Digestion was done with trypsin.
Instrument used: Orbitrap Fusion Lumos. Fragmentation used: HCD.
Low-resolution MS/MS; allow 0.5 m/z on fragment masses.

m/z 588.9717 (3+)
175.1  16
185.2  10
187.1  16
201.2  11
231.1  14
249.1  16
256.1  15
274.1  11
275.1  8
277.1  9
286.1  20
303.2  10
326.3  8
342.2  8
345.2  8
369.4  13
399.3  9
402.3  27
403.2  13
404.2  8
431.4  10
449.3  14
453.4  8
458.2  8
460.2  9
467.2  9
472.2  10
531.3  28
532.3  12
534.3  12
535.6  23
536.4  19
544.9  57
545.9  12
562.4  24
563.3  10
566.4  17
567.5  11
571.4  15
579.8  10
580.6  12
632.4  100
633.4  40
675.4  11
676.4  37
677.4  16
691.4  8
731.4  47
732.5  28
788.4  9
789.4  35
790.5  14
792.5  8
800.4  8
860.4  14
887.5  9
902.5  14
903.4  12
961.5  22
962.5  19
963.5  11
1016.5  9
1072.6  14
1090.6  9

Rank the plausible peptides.
1. IYDGLIETEVTEVQR - 0.99

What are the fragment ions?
{"175.1": "y1", "277.1": "b2", "286.1": "y2-NH3", "303.2": "y2", "402.3": "y3", "449.3": "b4", "453.4": "b8²⁺", "531.3": "y4", "532.3": "y4 iso1", "534.3": "a5", "562.4": "b5", "563.3": "b5 iso1", "632.4": "y5", "633.4": "y5 iso1", "675.4": "b6", "731.4": "y6", "732.5": "y6 iso1", "860.4": "y7", "961.5": "y8", "1016.5": "b9-H2O", "1072.6": "y9-H2O", "1090.6": "y9"}

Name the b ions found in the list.
b2, b4, b5, b6 and b8.

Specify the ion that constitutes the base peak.
At m/z 632.4 the ion is y5, which denotes the last 5 residues (TEVQR), charge 1+.

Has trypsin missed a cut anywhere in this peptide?
None were missed.